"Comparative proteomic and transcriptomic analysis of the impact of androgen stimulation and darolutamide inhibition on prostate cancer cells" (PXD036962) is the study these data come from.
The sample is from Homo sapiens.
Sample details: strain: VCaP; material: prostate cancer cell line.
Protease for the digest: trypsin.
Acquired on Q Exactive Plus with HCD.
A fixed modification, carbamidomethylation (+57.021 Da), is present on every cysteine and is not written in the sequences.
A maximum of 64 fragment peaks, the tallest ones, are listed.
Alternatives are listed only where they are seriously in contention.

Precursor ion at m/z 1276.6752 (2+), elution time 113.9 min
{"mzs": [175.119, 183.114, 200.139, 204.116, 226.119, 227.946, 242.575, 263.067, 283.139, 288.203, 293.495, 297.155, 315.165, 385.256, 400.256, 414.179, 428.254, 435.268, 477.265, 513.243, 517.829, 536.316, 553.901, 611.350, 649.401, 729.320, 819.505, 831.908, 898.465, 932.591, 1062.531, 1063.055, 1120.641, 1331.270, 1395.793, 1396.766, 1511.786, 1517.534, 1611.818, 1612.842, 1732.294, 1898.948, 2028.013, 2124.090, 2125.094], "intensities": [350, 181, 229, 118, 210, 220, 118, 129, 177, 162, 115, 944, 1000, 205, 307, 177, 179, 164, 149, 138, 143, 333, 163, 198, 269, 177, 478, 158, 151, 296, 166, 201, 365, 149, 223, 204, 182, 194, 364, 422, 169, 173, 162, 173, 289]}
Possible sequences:
1) VTNIPQGMVTDQ[+0.9840]FGMIGLLTFIR (prob. 95%)
Calculated mass: 2551.3179 Da
Explained intensity: 64%
Backbone bonds with an ion: 14 of 22
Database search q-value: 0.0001
Organism: Homo sapiens
Fragment ions:
175.119 y1
288.203 y2
435.268 y3
536.316 y4
649.401 y5
819.505 y7
932.591 y8
1120.641 y10
1396.766 y12
1511.786 y13
1612.842 y14
2028.013 y18
2125.094 y19
1063.055 y19++
315.165 b3
428.254 b4
183.114 b2-H2O
297.155 b3-H2O
400.256 a4
226.119 int PQ
283.139 int PQG
414.179 int PQGM